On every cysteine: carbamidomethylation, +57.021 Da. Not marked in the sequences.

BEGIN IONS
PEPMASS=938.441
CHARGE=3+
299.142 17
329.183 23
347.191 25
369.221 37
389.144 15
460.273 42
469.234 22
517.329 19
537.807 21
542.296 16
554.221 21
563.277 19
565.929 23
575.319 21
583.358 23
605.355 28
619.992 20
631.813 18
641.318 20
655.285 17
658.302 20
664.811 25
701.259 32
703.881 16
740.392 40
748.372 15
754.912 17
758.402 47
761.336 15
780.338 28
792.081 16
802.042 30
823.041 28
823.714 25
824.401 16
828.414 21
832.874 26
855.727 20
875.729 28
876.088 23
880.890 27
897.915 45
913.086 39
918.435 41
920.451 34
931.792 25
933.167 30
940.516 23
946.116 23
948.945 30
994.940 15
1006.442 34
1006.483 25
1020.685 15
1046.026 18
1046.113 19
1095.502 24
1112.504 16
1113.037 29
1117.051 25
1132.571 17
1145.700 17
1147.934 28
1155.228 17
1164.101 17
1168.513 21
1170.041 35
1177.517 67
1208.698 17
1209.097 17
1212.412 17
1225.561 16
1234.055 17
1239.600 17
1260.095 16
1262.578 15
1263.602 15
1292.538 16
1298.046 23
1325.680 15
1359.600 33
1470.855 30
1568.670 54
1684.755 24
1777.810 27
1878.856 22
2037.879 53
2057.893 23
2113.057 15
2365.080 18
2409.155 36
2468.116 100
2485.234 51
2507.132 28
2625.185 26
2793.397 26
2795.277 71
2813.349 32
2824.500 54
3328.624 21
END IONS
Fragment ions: y4 (347.191), y5 +L (460.273), y8 +PSN (758.402), y9 +C (918.435), y11 +LT (1132.571), y19 (2113.057), b4 (554.221), b5 +M[Oxidation] (701.259), b12 (1568.670), b14^2 +IL (897.915), b19^2 (1177.517), b20^2 +L (1234.055), b21^2 +G (1262.578), b22 +T (2625.185), y4-18 (329.183), y8-18 (740.392), y22-17^2 (1260.095), b3-18 (389.144), b13-17^2 (832.874), b14-17 (1777.810), b15-17 (1878.856), b16-18 (2037.879), b19-18^2 (1168.513), b20-17^2 (1225.561), b21-17 (2507.132)
Candidate peptides: {"NYEFM[Oxidation]WNPHLGYILTCPSNLGTGL": "90%"}
Modifications: oxidation on M5
Formula: C128H185N31O37S2
Monoisotopic mass: 2812.2989 Da
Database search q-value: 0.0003
Source protein: Creatine kinase B-type (Ckb, Q04447)
Position in protein: 268-291
Protein's organism: Mus musculus
Precursor neutral mass: 2812.301 Da
Termini: one end was not made by the enzyme

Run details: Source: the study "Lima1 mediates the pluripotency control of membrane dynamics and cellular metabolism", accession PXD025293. organism=Mus musculus. Recorded for this sample: treatment: proximity-dependent biotinylation of Lima1 interactors; extract: anti-biotin antibody enrichment of biotinylated peptides. The protease used was trypsin. Spectra from timsTOF Pro. Fragment m/z values are singly charged equivalents where a charge could be assigned, and as recorded otherwise.